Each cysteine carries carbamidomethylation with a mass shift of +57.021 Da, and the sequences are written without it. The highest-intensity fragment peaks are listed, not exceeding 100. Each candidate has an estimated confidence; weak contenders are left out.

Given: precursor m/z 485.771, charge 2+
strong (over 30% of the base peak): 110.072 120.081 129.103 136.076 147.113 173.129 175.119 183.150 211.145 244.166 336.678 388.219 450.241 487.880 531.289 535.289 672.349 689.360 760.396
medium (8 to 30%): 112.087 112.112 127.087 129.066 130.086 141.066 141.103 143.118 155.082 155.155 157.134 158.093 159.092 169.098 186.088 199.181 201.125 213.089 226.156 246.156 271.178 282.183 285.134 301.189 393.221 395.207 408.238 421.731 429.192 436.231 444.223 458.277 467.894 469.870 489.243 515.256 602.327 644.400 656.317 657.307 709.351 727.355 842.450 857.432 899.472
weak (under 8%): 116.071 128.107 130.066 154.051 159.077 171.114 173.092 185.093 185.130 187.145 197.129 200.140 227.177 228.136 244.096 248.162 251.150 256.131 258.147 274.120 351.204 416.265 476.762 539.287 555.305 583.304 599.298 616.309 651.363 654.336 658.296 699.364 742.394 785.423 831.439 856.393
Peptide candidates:
* [+26.0157]-LAASLNEAR	85%
PTMs: an acetaldehyde adduct on the N-terminus
Intensity explained: 25%
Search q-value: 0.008
Species: Homo sapiens
Observed mass: 969.527 Da
Stretches of unproven order: N6-E7
Marked peaks: 760.396 [y7]; 183.150 [a2]; 175.119 [y1]; 689.360 [y6]; 211.145 [b2]; 112.112 [a1]; 246.156 [y2]; 602.327 [y5]; 158.093 [y1-NH3]; 489.243 [y4]; 112.087 [imm(R-NH3)]; 282.183 [b3]; 476.762 [parent-H2O^2+]; 831.439 [y8]; 351.204 [b4-H2O]

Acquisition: The biological material was derived from Homo sapiens. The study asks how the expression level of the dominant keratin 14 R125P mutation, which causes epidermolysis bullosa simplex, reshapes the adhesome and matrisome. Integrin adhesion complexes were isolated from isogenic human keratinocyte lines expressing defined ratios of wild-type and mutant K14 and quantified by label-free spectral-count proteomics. Experimental condition: material: integrin adhesion complexes from keratinocytes; time: 72 h culture; extract: DTBP-crosslinked integrin adhesion complex isolation, in-gel trypsin digestion. Proteins were subjected to digestion with trypsin. The spectra were recorded on Q Exactive HF.